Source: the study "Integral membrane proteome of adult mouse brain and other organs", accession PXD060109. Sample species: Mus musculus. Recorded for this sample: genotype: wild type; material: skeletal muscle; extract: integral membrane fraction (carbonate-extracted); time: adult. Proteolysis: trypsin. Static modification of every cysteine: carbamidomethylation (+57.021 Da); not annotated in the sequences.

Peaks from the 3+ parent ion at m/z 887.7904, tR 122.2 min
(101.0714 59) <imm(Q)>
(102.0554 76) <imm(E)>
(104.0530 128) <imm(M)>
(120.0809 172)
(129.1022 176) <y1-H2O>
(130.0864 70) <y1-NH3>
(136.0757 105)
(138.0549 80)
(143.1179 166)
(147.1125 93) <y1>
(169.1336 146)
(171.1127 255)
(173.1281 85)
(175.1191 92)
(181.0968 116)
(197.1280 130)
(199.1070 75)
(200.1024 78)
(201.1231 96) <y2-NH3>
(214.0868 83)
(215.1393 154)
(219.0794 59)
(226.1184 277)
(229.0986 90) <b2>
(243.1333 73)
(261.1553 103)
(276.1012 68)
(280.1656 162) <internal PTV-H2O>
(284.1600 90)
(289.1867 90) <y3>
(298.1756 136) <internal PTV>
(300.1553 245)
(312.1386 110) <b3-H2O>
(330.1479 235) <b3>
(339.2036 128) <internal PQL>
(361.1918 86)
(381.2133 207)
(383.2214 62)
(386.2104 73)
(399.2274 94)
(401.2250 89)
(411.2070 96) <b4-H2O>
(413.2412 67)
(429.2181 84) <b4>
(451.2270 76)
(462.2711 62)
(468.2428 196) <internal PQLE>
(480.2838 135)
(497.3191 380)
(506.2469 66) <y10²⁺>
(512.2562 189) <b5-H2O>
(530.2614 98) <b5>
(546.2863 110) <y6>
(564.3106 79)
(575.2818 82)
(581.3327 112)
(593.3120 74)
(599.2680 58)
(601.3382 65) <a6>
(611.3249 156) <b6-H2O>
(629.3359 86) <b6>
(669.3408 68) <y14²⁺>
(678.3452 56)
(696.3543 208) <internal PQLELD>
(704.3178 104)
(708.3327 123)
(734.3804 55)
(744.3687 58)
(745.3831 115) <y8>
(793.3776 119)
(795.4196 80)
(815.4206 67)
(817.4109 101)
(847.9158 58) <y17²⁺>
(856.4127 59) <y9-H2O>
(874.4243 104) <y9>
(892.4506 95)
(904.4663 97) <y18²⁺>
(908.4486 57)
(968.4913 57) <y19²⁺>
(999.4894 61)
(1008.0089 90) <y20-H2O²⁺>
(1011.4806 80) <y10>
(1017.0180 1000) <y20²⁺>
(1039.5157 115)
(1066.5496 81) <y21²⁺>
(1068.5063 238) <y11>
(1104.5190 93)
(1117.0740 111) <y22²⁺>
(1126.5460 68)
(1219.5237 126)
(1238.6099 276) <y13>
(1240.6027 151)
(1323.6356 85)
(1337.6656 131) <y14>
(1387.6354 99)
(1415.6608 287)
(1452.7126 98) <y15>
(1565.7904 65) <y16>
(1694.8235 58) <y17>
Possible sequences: {"MPTVTVPQLELDVGLGHEAQAGEAAK": 0.99}
Molecular formula: C115H189N31O39S; Error: +0.5 ppm; Precursor neutral mass: 2660.349 Da